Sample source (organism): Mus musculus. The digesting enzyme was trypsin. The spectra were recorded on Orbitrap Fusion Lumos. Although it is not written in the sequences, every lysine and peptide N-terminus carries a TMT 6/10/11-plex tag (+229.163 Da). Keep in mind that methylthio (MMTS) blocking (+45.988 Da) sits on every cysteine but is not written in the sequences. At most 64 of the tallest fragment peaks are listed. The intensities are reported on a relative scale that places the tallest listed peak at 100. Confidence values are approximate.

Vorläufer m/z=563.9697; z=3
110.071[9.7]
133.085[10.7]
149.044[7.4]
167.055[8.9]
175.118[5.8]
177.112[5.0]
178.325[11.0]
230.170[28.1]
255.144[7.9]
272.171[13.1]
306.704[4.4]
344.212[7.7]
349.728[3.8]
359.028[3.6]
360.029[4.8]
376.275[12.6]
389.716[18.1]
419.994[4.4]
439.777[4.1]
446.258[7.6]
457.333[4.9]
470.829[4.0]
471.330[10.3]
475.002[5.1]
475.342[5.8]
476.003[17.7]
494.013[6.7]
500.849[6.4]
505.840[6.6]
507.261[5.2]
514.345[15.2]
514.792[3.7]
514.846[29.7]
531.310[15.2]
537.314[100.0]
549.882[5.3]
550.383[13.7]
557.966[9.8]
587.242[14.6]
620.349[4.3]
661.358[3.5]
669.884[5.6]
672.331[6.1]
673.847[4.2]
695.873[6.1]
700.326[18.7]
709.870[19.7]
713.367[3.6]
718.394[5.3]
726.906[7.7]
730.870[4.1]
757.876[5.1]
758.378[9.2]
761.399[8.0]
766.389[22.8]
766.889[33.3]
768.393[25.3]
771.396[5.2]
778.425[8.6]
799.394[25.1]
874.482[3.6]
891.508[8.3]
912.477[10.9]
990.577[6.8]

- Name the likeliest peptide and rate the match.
  NY[+79.9663]LVICKPR
Posterior probability: 0.99

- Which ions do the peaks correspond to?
  175.118 [y1] | 230.170 [cleaved tag] | 255.144 [y2-17] | 272.171 [y2] | 306.704 [y3-17^2] | 344.212 [b1] | 389.716 [y4^2] | 446.258 [y5^2] | 531.310 [p-98^3] | 557.966 [p-18^3] | 587.242 [b2] | 620.349 [int(ICK)] | 672.331 [a3] | 673.847 [y8^2] | 700.326 [b3] | 709.870 [b7^2] | 761.399 [y4-17] | 771.396 [a4] | 778.425 [y4] | 799.394 [b4] | 874.482 [y5-17] | 891.508 [y5] | 912.477 [b5] | 990.577 [y6]

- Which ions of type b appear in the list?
  b1, b2, b3, b4, b5 and b7.

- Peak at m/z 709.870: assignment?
  At m/z 709.870: b7^2, corresponding to the first 7 residues (NYLVICK), charge 2+.

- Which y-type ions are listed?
  y1, y2, y4, y5, y6 and y8.